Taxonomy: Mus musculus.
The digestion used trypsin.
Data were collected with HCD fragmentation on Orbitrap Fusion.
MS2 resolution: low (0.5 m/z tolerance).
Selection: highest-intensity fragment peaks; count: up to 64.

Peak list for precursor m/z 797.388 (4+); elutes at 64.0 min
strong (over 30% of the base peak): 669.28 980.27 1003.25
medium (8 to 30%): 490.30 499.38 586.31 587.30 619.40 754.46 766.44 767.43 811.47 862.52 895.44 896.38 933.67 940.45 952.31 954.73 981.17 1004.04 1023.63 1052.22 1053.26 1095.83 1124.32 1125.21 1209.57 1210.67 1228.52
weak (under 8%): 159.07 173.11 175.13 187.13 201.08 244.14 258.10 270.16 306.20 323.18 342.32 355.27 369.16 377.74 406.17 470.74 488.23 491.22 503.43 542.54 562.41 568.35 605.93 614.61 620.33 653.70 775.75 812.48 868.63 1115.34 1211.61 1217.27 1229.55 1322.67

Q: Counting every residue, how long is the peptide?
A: Peptide length = 30 residues.

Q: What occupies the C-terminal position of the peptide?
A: That is arginine (R).

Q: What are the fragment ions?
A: 175.13 is y1 +R, 306.20 is y2 +M, 490.30 is y4 +AL, 619.40 is y5 +E, 766.44 is y6 +F, 895.44 is y7 +E, 1209.57 is y10 +GEQ, 1322.67 is y11 +I, 980.27 is y16++, 1052.22 is y18++ +GS, 1095.83 is y19++ +S, 1124.32 is y20++ +G, 1217.27 is y22++ +GE, 244.14 is b2 +SR, 586.31 is b6, 342.32 is b7++ +P, 754.46 is b8 +A, 377.74 is b8++, 811.47 is b9 +G, 406.17 is b9++, 940.45 is b10 +E, 470.74 is b10++, 499.38 is b11++ +G, 1228.52 is b14 +SGS, 568.35 is b6-H2O, 1023.63 is y17++ or y8, 159.07 is imm. W, 491.22 is y4 iso1, 587.30 is b6 iso1, 620.33 is y5 iso1, 767.43 is y6 iso1, 812.48 is b9 iso1, 896.38 is y7 iso1, 1210.67 is y10 iso1, 1229.55 is b14 iso1

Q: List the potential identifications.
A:
- SRSPGTPAGEGSGSPPKWQIGEQEFEALMR (prob. 0.99)